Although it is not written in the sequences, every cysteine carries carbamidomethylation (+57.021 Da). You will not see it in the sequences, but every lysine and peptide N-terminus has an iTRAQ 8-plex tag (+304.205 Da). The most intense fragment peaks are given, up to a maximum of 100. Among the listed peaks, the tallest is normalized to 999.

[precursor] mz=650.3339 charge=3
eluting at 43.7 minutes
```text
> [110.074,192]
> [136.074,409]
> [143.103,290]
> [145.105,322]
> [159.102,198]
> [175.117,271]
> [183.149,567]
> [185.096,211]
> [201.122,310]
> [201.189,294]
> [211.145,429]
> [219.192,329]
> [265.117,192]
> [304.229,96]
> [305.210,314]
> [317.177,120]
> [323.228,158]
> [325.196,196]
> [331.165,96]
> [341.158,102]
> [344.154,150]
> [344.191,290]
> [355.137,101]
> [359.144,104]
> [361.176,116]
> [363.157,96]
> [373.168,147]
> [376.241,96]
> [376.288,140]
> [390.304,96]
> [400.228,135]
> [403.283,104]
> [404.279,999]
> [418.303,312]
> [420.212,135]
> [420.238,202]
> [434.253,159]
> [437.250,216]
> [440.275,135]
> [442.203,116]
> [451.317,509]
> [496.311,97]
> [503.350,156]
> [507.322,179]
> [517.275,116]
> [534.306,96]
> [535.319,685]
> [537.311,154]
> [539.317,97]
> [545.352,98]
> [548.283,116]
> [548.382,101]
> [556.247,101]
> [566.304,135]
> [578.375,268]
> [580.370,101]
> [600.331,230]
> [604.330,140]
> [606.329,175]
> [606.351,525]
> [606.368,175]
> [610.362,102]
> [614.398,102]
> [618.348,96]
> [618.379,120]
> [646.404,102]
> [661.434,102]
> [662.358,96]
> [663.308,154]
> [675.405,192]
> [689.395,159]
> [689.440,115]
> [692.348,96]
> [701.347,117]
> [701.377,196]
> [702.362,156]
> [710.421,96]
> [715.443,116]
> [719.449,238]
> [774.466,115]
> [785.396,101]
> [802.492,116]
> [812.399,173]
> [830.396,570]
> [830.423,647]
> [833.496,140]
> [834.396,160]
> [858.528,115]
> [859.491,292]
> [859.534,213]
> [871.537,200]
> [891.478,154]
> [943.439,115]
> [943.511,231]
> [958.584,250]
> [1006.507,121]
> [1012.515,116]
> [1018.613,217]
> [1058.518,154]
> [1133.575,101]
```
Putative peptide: VMAIGDN[Deamidated]IETYYVR (98%)
Chemical formula: C80[13C]7H137N20[15N]O27S
Theoretical neutral mass: 1947.9919 Da
Mass error: -6.1 ppm
Explained intensity: 29%
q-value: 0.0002
Peak assignments:
mz,ion
136.074,Y immonium
175.117,y1+
305.210,intact tag
376.288,a1+
404.279,b1+
437.250,y3+
507.322,a2+
535.319,b2+
578.375,a3+
606.351,b3+
663.308,y11-H2O++
701.347,y5+
719.449,b4+
812.399,y6-H2O+
830.396,y6+
891.478,b6+
1006.507,b7+
1058.518,y8+

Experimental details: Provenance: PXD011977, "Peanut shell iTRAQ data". The sample was taken from Arachis hypogaea. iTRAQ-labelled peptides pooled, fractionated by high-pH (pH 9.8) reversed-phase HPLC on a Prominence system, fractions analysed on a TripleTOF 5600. Cleaved with trypsin. The peptides were measured on TripleTOF 5600.